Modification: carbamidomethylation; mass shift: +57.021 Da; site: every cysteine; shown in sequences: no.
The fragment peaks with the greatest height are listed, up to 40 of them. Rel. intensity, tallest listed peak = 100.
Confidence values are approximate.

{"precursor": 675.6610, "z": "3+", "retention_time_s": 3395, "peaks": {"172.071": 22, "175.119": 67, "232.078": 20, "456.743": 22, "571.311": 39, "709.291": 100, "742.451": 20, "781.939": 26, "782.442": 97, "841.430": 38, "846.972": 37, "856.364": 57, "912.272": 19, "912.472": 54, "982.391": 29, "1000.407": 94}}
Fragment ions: 172.07 = int GN | 175.12 = y1 | 456.74 = b9²⁺ | 571.31 = b5 | 709.29 = y6 | 841.43 = b8 | 856.36 = y7 | 912.47 = b9 | 982.39 = y9-H2O | 1000.41 = y9
Peptide matches: {"KIDVDVGNALGSFGSTCER": "90%"}
PTMs: only the fixed ones; Molecular formula: C84H137N25O31S; Calculated mass: 2023.9633 Da; Backbone bonds with an ion: 7 of 18; Source protein: Adenylosuccinate lyase (ASPBRDRAFT_406223, A0A1L9UXE2); Species: Aspergillus brasiliensis; Precursor neutral mass: 2023.961 Da; Order not shown by the fragments: K1-D5, V6-N8, G11-S12, G14-E18

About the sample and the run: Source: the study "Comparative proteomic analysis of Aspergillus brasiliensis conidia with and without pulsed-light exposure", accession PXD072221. The sample is from Aspergillus brasiliensis CBS 101740. Experimental condition: strain: CBS 101740; material: conidia; treatment: untreated control; dose: 0 J/cm2. The proteins underwent trypsin digestion. Spectrometer: Q Exactive HF.